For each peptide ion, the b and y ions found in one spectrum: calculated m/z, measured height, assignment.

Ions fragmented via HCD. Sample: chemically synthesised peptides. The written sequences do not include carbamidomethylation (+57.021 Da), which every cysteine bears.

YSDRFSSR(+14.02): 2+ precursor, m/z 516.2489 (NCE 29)
189.135	0.24 <y1>
251.103	0.10 <b2>
276.167	0.03 <y2>
333.688	1.00 <y5++>
363.199	0.10 <y3>
391.201	0.11 <y6++>
434.717	0.07 <y7++>
510.267	0.29 <y4>
522.231	0.10 <b4>
756.331	0.08 <b6>
843.363	0.19 <b7>

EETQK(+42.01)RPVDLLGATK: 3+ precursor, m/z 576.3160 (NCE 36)
147.113	0.80 <y1>
248.160	0.94 <y2>
259.092	0.27 <b2>
319.198	0.36 <y3>
376.219	0.99 <y4>
407.706	0.17 <b6++>
489.303	0.63 <y5>
535.322	0.74 <y10++>
602.387	0.45 <y6>
620.375	1.00 <y11++>
684.404	0.37 <y12++>
717.414	0.55 <y7>
734.928	0.84 <y13++>
799.449	0.08 <y14++>
814.405	0.11 <b6>
816.483	0.06 <y8>
913.535	0.34 <y9>

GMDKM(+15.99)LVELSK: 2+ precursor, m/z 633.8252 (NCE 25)
147.113	0.46 <y1>
189.069	0.14 <b2>
234.145	1.00 <y2>
304.096	0.12 <b3>
347.229	0.55 <y3>
432.191	0.16 <b4>
460.714	0.10 <b8++>
476.271	0.58 <y4>
482.281	0.77 <y8++>
539.794	0.85 <y9++>
560.772	0.06 <b10++>
575.340	0.27 <y5>
579.227	0.16 <b5>
605.315	0.17 <y10++>
688.424	0.37 <y6>
692.311	0.23 <b6>
791.379	0.37 <b7>
835.459	0.71 <y7>
920.422	0.52 <b8>
963.554	0.10 <y8>
1033.506	0.38 <b9>
1078.581	0.26 <y9>
1120.538	0.26 <b10>